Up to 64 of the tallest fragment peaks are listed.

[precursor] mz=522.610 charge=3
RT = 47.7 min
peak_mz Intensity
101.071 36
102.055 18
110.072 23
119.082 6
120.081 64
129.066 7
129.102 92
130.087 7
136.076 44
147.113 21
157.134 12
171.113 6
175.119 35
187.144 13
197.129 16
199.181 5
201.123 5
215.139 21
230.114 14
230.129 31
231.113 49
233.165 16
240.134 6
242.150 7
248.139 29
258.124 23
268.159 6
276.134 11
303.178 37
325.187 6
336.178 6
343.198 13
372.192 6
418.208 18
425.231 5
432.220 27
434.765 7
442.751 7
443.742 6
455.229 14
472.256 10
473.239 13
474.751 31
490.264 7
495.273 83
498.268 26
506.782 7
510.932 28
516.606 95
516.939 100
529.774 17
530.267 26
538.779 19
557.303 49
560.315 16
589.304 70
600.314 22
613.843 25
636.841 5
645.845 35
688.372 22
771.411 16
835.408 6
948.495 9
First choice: QFLTQLM[Oxidation]QKEQR 99%
Modified residues: oxidation on M7
Formula: C67H112N20O21S
Backbone bonds with an ion: 10 of 11
Observed mass: 1564.808 Da
Interpreted peaks:
y1	175.12
y2	303.18
y3	432.22
y4	560.32
y5	688.37
y6	835.41
y6 2+	418.21
y7	948.50
y7 2+	474.75
y8 2+	538.78
y9 2+	589.30
y10 2+	645.85
b2	276.13
b4	490.26
y5-NH3 2+	336.18
y6-CH4SO	771.41
y7-CH4SO 2+	442.75
y8-CH4SO 2+	506.78
y8-H2O 2+	529.77
y8-NH3 2+	530.27
y9-CH4SO 2+	557.30
y10-CH4SO 2+	613.84
y10-H2O 2+	636.84
b2-H2O	258.12
b3-NH3	372.19
b4-H2O	472.26
b4-NH3	473.24
b5-H2O	600.31
a1	101.07
a2	248.14
parent-H2O 3+	516.61
internal-LT-CO	187.14
internal-LT-H2O	197.13
internal-LT	215.14
internal-TQ	230.11
internal-QL	242.15
internal-LTQ-H2O	325.19
internal-LTQ	343.20
E immonium	102.06
F immonium	120.08
parent-H2O 3+ M+1	516.94

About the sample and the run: The sample was obtained from Homo sapiens. Recorded for this sample: strain: K562; material: nuclear fraction; extract: total protein; method: nanoLC-MS/MS Q Exactive Plus, data-dependent; fraction: unfractionated. Protein digestion was performed with trypsin. Fragmentation used: HCD.